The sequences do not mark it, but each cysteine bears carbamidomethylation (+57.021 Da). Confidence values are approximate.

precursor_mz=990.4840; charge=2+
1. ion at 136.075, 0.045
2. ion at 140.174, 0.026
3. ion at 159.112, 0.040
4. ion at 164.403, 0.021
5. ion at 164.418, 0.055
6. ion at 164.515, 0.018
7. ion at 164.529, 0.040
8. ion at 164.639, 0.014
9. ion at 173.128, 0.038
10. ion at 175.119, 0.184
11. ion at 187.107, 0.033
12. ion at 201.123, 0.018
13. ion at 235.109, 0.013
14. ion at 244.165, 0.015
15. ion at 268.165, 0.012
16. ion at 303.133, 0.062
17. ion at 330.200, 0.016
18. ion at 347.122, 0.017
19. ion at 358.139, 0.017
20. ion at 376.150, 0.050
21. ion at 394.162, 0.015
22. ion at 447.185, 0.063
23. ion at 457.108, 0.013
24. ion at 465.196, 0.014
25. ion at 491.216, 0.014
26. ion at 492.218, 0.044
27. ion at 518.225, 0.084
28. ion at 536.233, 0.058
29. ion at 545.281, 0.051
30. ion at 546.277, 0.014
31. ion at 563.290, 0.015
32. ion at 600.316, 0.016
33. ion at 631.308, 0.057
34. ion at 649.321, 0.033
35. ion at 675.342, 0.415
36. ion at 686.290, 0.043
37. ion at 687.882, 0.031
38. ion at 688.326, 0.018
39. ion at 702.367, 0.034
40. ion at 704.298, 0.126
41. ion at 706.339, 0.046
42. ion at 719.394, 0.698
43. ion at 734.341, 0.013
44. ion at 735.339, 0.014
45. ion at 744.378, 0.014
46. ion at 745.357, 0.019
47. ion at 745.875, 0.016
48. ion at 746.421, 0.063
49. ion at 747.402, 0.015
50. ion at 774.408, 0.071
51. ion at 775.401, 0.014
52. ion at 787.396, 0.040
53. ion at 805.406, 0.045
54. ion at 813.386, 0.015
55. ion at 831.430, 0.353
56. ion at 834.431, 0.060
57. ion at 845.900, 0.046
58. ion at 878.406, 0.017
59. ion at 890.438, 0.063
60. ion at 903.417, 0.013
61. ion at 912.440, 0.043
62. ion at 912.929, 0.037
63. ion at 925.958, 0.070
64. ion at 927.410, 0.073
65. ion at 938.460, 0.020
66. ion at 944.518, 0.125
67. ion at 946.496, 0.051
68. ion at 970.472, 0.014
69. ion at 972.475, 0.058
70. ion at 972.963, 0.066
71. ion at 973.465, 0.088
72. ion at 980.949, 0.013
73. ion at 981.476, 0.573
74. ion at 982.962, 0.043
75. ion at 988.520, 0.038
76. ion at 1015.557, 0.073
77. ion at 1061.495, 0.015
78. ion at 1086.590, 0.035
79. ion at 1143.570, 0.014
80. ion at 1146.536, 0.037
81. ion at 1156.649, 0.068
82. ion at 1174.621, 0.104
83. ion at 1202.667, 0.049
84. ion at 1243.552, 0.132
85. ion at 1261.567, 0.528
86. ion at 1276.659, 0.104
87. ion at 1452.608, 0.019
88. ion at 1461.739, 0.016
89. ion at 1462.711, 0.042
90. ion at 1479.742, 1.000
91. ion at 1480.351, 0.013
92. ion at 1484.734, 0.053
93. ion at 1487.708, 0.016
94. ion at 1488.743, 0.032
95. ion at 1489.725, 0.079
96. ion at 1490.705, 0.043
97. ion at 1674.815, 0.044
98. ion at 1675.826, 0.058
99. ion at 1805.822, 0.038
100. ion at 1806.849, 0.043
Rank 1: EAGPHPDILSEDPAGYRR, 0.90
Mods: none; Order taken from the database: G3-H5, P6-D7, I8-E11, P13-R17
Fragment matches: y1+ = 175.119, y6+ = 719.394, y11+ = 1276.659, y13+ = 1488.743, y16++ = 890.438, y17++ = 925.958, b5+ = 492.218, b7+ = 704.298, b11+ = 1146.536, b12+ = 1261.567, b17+ = 1805.822, b17++ = 903.417, y6-NH3+ = 702.367, b7-H2O+ = 686.290, b12-H2O+ = 1243.552, p-H2O++ = 981.476, internal PAGYR = 545.281, immonium Y = 136.075

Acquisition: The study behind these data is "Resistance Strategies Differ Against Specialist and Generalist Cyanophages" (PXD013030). The sample: organism: Synechococcus; treatment: uninfected. Digestion protease: trypsin. Instrument: Q Exactive (fragmentation by HCD).